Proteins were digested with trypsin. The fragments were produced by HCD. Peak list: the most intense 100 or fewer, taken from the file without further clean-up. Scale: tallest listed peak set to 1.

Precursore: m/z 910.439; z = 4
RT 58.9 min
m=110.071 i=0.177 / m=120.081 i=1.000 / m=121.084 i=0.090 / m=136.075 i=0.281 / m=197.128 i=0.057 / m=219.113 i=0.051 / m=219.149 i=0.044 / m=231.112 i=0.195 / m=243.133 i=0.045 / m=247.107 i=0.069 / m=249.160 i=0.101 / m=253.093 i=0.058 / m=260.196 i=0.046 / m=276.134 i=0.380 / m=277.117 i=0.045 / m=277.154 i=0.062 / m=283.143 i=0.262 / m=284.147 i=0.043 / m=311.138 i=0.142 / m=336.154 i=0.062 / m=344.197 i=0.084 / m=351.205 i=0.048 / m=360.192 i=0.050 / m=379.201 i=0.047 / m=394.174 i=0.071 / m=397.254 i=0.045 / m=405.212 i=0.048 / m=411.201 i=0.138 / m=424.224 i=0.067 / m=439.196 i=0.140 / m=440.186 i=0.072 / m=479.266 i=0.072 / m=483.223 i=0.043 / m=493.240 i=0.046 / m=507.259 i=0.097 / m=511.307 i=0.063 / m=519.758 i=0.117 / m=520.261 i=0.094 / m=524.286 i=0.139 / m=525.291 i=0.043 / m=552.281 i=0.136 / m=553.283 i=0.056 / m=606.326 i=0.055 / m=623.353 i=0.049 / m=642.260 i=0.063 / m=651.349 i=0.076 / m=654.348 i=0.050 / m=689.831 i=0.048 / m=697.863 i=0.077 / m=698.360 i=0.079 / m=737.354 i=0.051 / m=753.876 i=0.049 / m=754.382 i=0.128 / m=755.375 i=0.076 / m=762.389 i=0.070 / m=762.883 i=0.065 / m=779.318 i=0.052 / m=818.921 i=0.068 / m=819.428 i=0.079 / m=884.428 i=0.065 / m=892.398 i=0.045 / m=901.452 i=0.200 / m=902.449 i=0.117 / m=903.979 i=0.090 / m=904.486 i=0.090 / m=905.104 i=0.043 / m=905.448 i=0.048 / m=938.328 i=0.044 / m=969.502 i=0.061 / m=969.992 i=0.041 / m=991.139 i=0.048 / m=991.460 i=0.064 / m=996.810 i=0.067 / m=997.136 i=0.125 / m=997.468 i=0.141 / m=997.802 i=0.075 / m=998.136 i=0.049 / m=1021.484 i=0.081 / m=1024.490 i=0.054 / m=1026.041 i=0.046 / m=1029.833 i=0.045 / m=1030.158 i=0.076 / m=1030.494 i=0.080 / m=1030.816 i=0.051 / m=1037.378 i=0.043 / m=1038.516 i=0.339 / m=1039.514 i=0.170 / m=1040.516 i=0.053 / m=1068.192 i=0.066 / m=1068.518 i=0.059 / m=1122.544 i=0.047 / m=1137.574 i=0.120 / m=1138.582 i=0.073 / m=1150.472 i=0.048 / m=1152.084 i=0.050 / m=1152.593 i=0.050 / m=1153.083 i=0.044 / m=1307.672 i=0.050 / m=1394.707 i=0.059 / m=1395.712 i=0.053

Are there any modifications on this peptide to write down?
Modifications to report: none.

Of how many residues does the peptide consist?
A total of 31 residues.

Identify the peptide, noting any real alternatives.
1. GAFYLVFEYMDHDLMGLLESGLVHFNENHIK (99%)

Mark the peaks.
  110.071 imm(H)
  120.081 imm(F)
  121.084 imm(F) isotope
  136.075 imm(Y)
  219.113 int(AF)
  243.133 int(LE)
  249.160 int(YL-28)
  253.093 int(DH)
  260.196 y2
  276.134 b3
  277.117 int(FE)
  277.154 int(YL)
  283.143 int(FY-28)
  284.147 int(FY-28) isotope
  311.138 int(FY)
  397.254 y3
  411.201 a4
  424.224 int(FYL)
  439.196 b4
  519.758 y8^2+
  520.261 y8^2+ isotope
  524.286 a5
  525.291 a5 isotope
  552.281 b5
  553.283 b5 isotope
  623.353 a6
  651.349 b6
  654.348 y11^2+
  697.863 y12^2+
  698.360 y12^2+ isotope
  737.354 y6-17
  753.876 y13-17^2+
  754.382 y6
  762.389 y13^2+
  818.921 y14^2+
  819.428 y14^2+ isotope
  884.428 y7-17
  901.452 y7
  902.449 y7 isotope
  903.979 y16^2+
  904.486 y16^2+ isotope
  969.502 y17^2+
  996.810 y25^3+
  997.136 y25^3+ isotope
  997.468 y25^3+ 2nd isotope
  997.802 y25^3+ 3rd isotope
  1021.484 y8-17
  1026.041 y18^2+
  1029.833 y26^3+
  1038.516 y8
  1039.514 y8 isotope
  1040.516 y8 2nd isotope
  1137.574 y9
  1138.582 y9 isotope
  1152.084 y20^2+
  1152.593 y20^2+ isotope
  1307.672 y11
  1394.707 y12
  1395.712 y12 isotope

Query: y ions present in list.
y2, y3, y6, y7, y8, y9, y11, y12, y13, y14, y16, y17, y18, y20, y25 and y26.